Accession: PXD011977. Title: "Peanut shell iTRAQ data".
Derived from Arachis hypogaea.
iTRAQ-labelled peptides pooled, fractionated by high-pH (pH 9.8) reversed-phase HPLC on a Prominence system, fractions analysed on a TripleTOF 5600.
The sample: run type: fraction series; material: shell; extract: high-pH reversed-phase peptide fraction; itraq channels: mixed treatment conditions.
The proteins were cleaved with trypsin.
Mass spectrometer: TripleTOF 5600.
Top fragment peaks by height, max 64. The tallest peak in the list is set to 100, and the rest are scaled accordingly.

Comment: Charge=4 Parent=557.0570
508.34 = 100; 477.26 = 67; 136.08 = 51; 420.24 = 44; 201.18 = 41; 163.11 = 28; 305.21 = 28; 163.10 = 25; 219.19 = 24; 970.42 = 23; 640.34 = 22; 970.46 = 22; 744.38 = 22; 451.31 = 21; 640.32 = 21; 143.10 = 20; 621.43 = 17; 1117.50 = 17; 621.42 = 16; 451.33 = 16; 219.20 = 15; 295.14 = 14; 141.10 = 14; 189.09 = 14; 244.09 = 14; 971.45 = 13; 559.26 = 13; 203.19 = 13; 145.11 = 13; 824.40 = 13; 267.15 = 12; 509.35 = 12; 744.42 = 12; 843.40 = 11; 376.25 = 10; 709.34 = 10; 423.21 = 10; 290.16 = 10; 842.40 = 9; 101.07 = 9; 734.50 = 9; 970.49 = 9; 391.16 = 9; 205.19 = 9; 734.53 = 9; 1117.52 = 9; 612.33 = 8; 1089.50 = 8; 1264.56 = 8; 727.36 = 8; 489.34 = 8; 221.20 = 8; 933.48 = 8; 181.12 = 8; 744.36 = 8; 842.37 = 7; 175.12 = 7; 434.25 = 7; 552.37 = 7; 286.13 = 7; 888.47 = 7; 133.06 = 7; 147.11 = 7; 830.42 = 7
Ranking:
1. (itraq8)-N(deam)GYSDQFFVQLLGK(itraq8)	0.99
Modified residues: an iTRAQ 8-plex tag on the N-terminus, deamidation on N1 and an iTRAQ 8-plex tag on K14 | Molecular formula: C89[13C]14H157N23[15N]2O29 | Precursor mass error: -0.0 ppm | Residues whose order the peaks leave open: V9-Q10
Fragment assignments:
508.34 = 100 "y2"; 477.26 = 67 "b2"; 136.08 = 51 "imm. Y"; 420.24 = 44 "b1"; 201.18 = 41 "n/a"; 163.11 = 28 "n/a"; 305.21 = 28 "n/a"; 163.10 = 25 "n/a"; 219.19 = 24 "n/a"; 970.42 = 23 "b6"; 640.34 = 22 "n/a"; 970.46 = 22 "n/a"; 744.38 = 22 "n/a"; 451.31 = 21 "y1"; 640.32 = 21 "b3"; 143.10 = 20 "n/a"; 621.43 = 17 "n/a"; 1117.50 = 17 "b7"; 621.42 = 16 "y3"; 451.33 = 16 "n/a"; 219.20 = 15 "n/a"; 295.14 = 14 "n/a"; 141.10 = 14 "n/a"; 189.09 = 14 "n/a"; 244.09 = 14 "n/a"; 971.45 = 13 "n/a"; 559.26 = 13 "n/a"; 203.19 = 13 "n/a"; 145.11 = 13 "n/a"; 824.40 = 13 "n/a"; 267.15 = 12 "n/a"; 509.35 = 12 "n/a"; 744.42 = 12 "n/a"; 843.40 = 11 "n/a"; 376.25 = 10 "n/a"; 709.34 = 10 "b4-H2O"; 423.21 = 10 "n/a"; 290.16 = 10 "n/a"; 842.40 = 9 "n/a"; 101.07 = 9 "n/a"; 734.50 = 9 "y4"; 970.49 = 9 "n/a"; 391.16 = 9 "n/a"; 205.19 = 9 "n/a"; 734.53 = 9 "n/a"; 1117.52 = 9 "n/a"; 612.33 = 8 "a3"; 1089.50 = 8 "a7"; 1264.56 = 8 "b8"; 727.36 = 8 "b4"; 489.34 = 8 "n/a"; 221.20 = 8 "n/a"; 933.48 = 8 "n/a"; 181.12 = 8 "n/a"; 744.36 = 8 "n/a"; 842.37 = 7 "b5"; 175.12 = 7 "n/a"; 434.25 = 7 "n/a"; 552.37 = 7 "n/a"; 286.13 = 7 "n/a"; 888.47 = 7 "n/a"; 133.06 = 7 "n/a"; 147.11 = 7 "n/a"; 830.42 = 7 "n/a"